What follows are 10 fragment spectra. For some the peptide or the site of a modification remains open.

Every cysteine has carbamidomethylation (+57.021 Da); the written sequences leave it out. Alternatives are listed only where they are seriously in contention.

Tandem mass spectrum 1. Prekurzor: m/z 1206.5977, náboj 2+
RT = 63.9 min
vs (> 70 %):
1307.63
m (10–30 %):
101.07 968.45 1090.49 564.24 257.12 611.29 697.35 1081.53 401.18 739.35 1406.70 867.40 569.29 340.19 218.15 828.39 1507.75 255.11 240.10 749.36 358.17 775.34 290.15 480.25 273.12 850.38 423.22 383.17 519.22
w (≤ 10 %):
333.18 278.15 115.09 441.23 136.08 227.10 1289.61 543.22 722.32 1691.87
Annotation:
  218.15 y2 +AK
  333.18 y3 +D
  480.25 y4 +F
  611.29 y5 +M
  739.35 y6 +Q
  867.40 y7 +Q
  968.45 y8 +T
  1081.53 y9 +L
  1307.63 y11 +PE
  1406.70 y12 +V
  1507.75 y13 +T
  1691.87 y15 +AL
  273.12 b3 +GSQ
  401.18 b4 +Q
  564.24 b5 +Y
  722.32 y6-NH3
  850.38 y7-NH3
  1289.61 y11-H2O
  255.11 b3-H2O
  383.17 b4-H2O
  775.34 b7-NH3
  227.10 internal PE
  257.12 internal QQ
  340.19 internal PEL
  358.17 internal TQQ
  441.23 internal PELT
  569.29 internal PELTQ
  697.35 internal PELTQQ
  101.07 imm Q
  136.08 imm Y
Candidate sequences:
1. GSQQYR[Deamidated]ALTVPELTQQMFDAK - very high, 99%
Order taken from the database: G1-Q3, A7-L8, P11-E12, A20-K21

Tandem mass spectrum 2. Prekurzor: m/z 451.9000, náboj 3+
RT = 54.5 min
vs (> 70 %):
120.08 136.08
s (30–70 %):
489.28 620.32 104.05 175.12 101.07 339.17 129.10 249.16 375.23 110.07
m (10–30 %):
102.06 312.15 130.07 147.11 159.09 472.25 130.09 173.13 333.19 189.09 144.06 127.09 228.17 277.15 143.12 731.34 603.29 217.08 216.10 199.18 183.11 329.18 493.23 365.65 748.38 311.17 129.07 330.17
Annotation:
  175.12 y1 +R
  375.23 y3 +SL
  489.28 y4 +N
  620.32 y5 +M
  217.08 b2 +N[Deamidated]T
  330.17 b3 +L
  493.23 b4 +Y
  472.25 y4-NH3
  603.29 y5-NH3
  731.34 y6-NH3
  312.15 b3-H2O
  189.09 a2
  249.16 internal LY-CO
  277.15 internal LY
  101.07 imm Q
  104.05 imm M
  136.08 imm Y
Candidate sequences:
1. N[Deamidated]TLYLQMNSLR - very high, 98%
Order taken from the database: N1-T2, L5-Q6, S9-L10

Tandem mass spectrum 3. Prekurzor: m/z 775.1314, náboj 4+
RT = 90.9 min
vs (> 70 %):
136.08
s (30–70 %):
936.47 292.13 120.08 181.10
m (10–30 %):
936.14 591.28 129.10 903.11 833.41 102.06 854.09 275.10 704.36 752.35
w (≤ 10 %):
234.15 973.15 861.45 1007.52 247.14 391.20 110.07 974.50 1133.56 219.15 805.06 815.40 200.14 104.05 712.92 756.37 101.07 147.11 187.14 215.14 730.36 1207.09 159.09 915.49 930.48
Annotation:
  147.11 y1 +K
  234.15 y2 +S
  752.35 y6
  1133.56 y20++
  1207.09 y21++ +F
  805.06 y21+++
  854.09 y22+++ +F
  903.11 y23+++ +F
  936.14 y24+++ +V
  292.13 b2 +YQ
  391.20 b3 +V
  129.10 y1-H2O
  275.10 b2-NH3
  219.15 internal VF-CO
  247.14 internal VF
  101.07 imm Q
  102.06 imm E
  110.07 imm H
  120.08 imm F
  136.08 imm Y
  936.47 y24+++ isotope
Candidate sequences:
1. YQVFFFGTHETAFLGPKDLFPYEESK - high, 90%
Organism: Homo sapiens
Order taken from the database: Y1-Q2, G7-F20, P21-E24

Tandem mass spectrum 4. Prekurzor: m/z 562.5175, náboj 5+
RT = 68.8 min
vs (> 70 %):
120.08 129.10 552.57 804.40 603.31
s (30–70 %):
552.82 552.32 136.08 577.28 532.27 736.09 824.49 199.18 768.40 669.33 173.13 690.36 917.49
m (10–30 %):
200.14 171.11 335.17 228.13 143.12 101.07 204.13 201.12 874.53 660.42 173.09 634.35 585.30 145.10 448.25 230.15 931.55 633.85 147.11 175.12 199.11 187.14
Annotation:
  147.11 y1 +K
  204.13 y2 +G
  335.17 y3 +M
  660.42 y6 +VLL
  824.49 y15++
  736.09 y20+++
  230.15 b2 +TK
  532.27 b6
  603.31 b7 +A
  129.10 y1-H2O
  585.30 b7-H2O
  120.08 imm F
Candidate sequences:
1. TKSTGGAPTFNVTVTKTDKTLVLLMGK - high, 90%
Organism: Homo sapiens
Order taken from the database: T1-K2, S3-G6, P8-V12, T13-L21, V22-L24

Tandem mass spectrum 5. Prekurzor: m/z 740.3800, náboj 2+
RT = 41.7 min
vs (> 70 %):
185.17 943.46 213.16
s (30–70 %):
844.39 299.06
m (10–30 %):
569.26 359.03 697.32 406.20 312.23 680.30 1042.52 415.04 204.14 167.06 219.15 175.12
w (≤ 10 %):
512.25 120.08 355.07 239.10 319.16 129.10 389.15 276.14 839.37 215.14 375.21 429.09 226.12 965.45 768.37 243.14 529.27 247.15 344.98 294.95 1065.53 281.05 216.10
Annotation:
  204.14 y2 +GK
  319.16 y3 +D
  406.20 y4 +S
  569.26 y5 +Y
  697.32 y6 +Q
  844.39 y7 +F
  943.46 y8 +V
  1042.52 y9 +V
  129.10 y1-H2O
  680.30 y6-NH3
  529.27 b9-NH3++
  185.17 internal IV-CO
  213.16 internal IV
  219.15 internal VF-CO
  247.15 internal VF
  276.14 internal FQ
  312.23 internal IVV
  375.21 internal VFQ
  120.08 imm F
Candidate sequences:
1. [Gln->pyro-Glu]-QGRIVVFQYSDGK - high, 90%
Organism: Homo sapiens
Order taken from the database: Q1-I4, G12-K13

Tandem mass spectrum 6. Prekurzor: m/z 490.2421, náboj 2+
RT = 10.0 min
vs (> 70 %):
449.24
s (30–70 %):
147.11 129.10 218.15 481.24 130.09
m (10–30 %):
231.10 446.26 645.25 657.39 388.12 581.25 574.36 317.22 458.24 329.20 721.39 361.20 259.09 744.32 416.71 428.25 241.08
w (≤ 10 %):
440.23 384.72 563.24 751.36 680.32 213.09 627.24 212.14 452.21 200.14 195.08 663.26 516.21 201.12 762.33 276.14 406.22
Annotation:
  147.11 y1 +K
  218.15 y2 +A
  317.22 y3 +V
  446.26 y4 +E
  574.36 y5 +K
  721.39 y6 +M[Oxidation]
  361.20 y6++
  259.09 b2 +EE
  663.26 b5 +M[Oxidation]KE
  762.33 b6 +V
  129.10 y1-H2O
  130.09 y1-NH3
  200.14 y2-H2O
  201.12 y2-NH3
  428.25 y4-H2O
  657.39 y6-CH4SO
  329.20 y6-CH4SO++
  416.71 y7-H2O++
  241.08 b2-H2O
  388.12 b3-H2O
  516.21 b4-H2O
  645.25 b5-H2O
  744.32 b6-H2O
  231.10 a2
  458.24 p-CH4SO++
  481.24 p-H2O++
  276.14 internal M[Oxidation]K
Candidate sequences:
1. EEM[Oxidation]KEVAK - very high, 99%
Order taken from the database: none

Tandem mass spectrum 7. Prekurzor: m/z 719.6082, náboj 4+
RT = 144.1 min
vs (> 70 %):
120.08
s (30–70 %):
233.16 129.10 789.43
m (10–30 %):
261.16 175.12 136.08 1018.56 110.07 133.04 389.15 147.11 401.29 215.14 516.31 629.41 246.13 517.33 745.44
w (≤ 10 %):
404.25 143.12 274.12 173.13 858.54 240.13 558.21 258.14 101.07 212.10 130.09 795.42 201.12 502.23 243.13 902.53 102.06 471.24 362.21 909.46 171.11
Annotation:
  147.11 y1 +K
  404.25 y3 +KE
  517.33 y4 +L
  745.44 y6 +DI
  858.54 y7 +L
  1018.56 y8 +C
  261.16 b2 +FL
  362.21 b3 +T
  129.10 y1-H2O
  130.09 y1-NH3
  258.14 y2-H2O
  233.16 a2
  212.10 internal PN
  215.14 internal LT
  246.13 internal IC-CO
  274.12 internal IC
  389.15 internal CLD
  502.23 internal ICLD
  101.07 imm Q
  102.06 imm E
  110.07 imm H
  120.08 imm F
  133.04 imm C(cam)
  136.08 imm Y
Candidate sequences:
1. FLTPCYHPNVDTQGNICLDILKEK - high, 90%
Organism: Homo sapiens
Order taken from the database: F1-L2, P4-I16, D19-I20, K22-E23

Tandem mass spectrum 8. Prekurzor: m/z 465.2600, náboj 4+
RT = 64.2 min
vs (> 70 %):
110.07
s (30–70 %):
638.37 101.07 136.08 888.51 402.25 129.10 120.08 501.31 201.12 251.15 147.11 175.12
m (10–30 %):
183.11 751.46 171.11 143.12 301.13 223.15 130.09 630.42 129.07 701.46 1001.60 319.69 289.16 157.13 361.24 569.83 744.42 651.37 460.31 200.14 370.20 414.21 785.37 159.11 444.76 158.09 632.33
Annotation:
  175.12 y1 +R
  289.16 y3 +GG
  402.25 y4 +L
  501.31 y5 +V
  638.37 y6 +H
  319.69 y6++
  751.46 y7 +I
  888.51 y8 +H
  444.76 y8++
  1001.60 y9 +L
  569.83 y10++ +H
  651.37 y11++ +Y
  744.42 y13++ +SV
  171.11 b2 +LG
  158.09 y1-NH3
  143.12 a2
  129.07 internal GA
  223.15 internal HL-CO
  251.15 internal HL
  301.13 internal YH
  414.21 internal YHL
  101.07 imm Q
  110.07 imm H
  136.08 imm Y
Candidate sequences:
1. LGAQSVYHLHIHVLGGR picked at isotope +1 - moderate, 75%
2. LGAQ[Deamidated]SVYHLHIHVLGGR - very low, 15%
Either deamidation, or the instrument picked a heavier isotope.
Organism: Homo sapiens

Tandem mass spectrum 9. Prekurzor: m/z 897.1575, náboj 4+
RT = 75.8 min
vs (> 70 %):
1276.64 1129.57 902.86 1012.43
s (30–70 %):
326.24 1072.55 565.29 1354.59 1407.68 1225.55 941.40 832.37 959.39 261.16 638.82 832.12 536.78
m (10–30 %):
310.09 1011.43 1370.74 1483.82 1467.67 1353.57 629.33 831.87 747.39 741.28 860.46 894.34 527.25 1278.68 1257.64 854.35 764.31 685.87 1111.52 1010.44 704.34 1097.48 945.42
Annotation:
  747.39 y7
  860.46 y8 +I
  1072.55 y10 +PD
  536.78 y10++
  1129.57 y11 +G
  565.29 y11++
  1276.64 y12 +F
  638.82 y12++
  1407.68 y13 +M
  704.34 y13++
  831.87 y30++++
  261.16 b2 +LF
  527.25 internal PNSLD
  832.12 y30++++ isotope
  832.37 y30++++ 2nd isotope
Candidate sequences:
1. LFPNSLDQTDMHGDSEYNIMFGPDICGPGTKK picked at isotope +1 - low, 50%
2. another sequence or form - low, 50%

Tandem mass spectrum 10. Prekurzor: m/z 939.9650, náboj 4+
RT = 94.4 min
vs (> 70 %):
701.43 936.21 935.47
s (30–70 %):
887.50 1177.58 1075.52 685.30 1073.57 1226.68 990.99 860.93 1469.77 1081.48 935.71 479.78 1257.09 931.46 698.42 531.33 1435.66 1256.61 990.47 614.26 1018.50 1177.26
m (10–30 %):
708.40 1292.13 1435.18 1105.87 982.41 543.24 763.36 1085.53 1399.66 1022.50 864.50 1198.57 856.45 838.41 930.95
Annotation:
  531.33 y4
  701.43 y6 +GI
  887.50 y7 +W
  479.78 y8++ +A
  1073.57 y9 +D
  1018.50 y18++
  1075.52 y19++ +N
  1469.77 b13
  860.93 b15++ +HN
  990.47 b17++ +MQ
  1198.57 b21++
  1399.66 b25++
  1435.18 b26++ +A
  1292.13 y23-NH3++
  935.47 p-NH3++++
Candidate sequences:
1. NLSQILSDREEIAHNMQSTLDDATDAWGIKVER picked at isotope +1 - high, 90%
Organism: Homo sapiens
Order taken from the database: N1-A13, M16-Q17, S18-D21, D22-T24, G28-I29, K30-R33

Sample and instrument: The sample was prepared from Homo sapiens. Cleavage enzyme: trypsin. Peptides were fragmented with HCD.